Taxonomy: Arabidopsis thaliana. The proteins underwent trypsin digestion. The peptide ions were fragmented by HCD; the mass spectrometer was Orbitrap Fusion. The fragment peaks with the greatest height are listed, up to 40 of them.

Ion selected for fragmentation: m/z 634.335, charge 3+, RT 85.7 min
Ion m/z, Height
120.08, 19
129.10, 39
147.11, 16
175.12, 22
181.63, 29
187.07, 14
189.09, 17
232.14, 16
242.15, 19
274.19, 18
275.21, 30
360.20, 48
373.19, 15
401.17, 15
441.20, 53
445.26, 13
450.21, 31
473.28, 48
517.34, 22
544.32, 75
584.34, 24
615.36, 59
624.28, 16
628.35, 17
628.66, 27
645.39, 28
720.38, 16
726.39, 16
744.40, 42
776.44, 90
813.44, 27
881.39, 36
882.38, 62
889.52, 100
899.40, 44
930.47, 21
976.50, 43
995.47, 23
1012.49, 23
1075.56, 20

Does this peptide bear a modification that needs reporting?
Nope.

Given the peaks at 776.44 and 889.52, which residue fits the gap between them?
It works out to 113.08, which fits leucine or isoleucine (L/I) (residue mass 113.08).

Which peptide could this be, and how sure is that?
{"QFHGLSNDILMQLEKK": 0.99}

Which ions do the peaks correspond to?
147.11 y1, 275.21 y2, 517.34 y4, 645.39 y5, 776.44 y6, 889.52 y7, 445.26 y7++, 813.44 y14++, 899.40 b8, 450.21 b8++, 1012.49 b9, 129.10 y1-H2O, 881.39 b8-H2O, 882.38 b8-NH3, 441.20 b8-H2O++, 995.47 b9-NH3, 628.66 parent-NH3+++, 242.15 int. QL, 373.19 int. LMQ, 120.08 immonium F

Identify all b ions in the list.
b8 and b9.

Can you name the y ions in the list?
y1, y2, y4, y5, y6, y7 and y14.

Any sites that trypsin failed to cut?
1; cleavage was missed after K15.